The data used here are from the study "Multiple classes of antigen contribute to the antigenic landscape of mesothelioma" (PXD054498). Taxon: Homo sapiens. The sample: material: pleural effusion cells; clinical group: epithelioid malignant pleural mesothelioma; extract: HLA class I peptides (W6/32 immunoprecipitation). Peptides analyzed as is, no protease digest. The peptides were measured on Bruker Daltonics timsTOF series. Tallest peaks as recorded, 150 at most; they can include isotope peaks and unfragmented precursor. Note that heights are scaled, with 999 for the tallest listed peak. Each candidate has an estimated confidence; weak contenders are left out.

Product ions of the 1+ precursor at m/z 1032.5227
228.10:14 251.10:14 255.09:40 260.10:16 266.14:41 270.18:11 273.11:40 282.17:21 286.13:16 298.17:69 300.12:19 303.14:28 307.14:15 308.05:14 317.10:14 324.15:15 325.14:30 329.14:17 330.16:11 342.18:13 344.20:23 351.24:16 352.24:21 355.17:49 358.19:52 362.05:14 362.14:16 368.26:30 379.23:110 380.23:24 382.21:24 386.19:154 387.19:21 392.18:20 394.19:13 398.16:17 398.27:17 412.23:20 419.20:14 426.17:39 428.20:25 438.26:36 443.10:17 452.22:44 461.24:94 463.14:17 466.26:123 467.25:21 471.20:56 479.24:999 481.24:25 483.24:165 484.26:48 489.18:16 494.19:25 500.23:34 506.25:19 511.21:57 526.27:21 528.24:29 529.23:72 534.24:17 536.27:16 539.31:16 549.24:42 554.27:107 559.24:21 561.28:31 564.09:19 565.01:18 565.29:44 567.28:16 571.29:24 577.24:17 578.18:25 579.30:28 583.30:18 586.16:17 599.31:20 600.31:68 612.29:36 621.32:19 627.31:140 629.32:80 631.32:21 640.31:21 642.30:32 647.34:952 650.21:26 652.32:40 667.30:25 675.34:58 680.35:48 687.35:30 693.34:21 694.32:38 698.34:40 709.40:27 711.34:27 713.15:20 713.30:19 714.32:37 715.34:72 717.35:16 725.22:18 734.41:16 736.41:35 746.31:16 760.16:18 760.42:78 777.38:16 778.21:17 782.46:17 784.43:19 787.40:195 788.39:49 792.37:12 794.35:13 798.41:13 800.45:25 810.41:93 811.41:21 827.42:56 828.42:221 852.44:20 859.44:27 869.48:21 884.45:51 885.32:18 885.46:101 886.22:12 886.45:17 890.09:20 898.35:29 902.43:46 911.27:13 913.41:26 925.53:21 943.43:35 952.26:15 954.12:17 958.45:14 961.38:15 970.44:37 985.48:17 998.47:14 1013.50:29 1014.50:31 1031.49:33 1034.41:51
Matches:
1) (ac)-TELPAPLSY [98%]
Mods: acetylation on the N-terminus
Elemental formula: C48H73N9O16
Calculated mass: 1031.5175 Da
Error: -2.0 ppm
Matched intensity: 44%
Fragment assignments:
479.24 y4
647.34 y6 +PA
760.42 y7 +L
273.11 b2 +(ac)-TE
386.19 b3 +L
483.24 b4 +P
554.27 b5 +A
251.10 y2-H2O
461.24 y4-H2O
629.32 y6-H2O
536.27 b5-H2O
358.19 a3
1014.50 precursor-H2O
266.14 internal-PAP
298.17 internal-PLS
379.23 internal-LPAP
466.26 internal-PAPLS
380.23 internal-LPAP iso1
387.19 b3 iso1